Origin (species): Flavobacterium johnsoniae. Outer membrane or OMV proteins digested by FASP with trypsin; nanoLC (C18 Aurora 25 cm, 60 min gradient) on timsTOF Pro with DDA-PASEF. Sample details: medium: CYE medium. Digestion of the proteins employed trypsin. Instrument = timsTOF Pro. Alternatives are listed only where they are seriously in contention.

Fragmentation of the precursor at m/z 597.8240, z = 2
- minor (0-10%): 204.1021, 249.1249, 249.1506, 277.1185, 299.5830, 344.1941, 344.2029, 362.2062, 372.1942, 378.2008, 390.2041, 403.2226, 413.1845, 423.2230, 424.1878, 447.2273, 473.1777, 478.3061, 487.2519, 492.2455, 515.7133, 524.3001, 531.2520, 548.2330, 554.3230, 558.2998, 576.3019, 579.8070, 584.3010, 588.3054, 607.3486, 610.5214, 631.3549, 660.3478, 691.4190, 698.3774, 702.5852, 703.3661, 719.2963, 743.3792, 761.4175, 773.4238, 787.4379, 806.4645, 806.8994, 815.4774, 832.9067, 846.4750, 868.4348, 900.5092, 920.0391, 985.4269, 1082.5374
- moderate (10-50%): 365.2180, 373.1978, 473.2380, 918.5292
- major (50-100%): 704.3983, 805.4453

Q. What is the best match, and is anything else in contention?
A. EFITPELFAK [0.99]

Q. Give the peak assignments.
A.
365.2180 → y3
478.3061 → y4
607.3486 → y5
704.3983 → y6
805.4453 → y7
403.2226 → y7++
918.5292 → y8
277.1185 → b2
390.2041 → b3
588.3054 → b5
344.1941 → y6-NH3++
787.4379 → y7-H2O
900.5092 → y8-H2O
524.3001 → y9-H2O++
372.1942 → b3-H2O
473.2380 → b4-H2O
249.1249 → a2
362.2062 → a3
487.2519 → internal PELF

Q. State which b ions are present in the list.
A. b2, b3 and b5.

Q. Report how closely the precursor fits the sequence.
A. The calculated m/z is 597.8239, so the error is +0.2 ppm.

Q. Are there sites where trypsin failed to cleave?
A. It has none.

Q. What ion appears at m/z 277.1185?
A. m/z 277.1185 = b2; the first 2 residues (EF), charge 1+.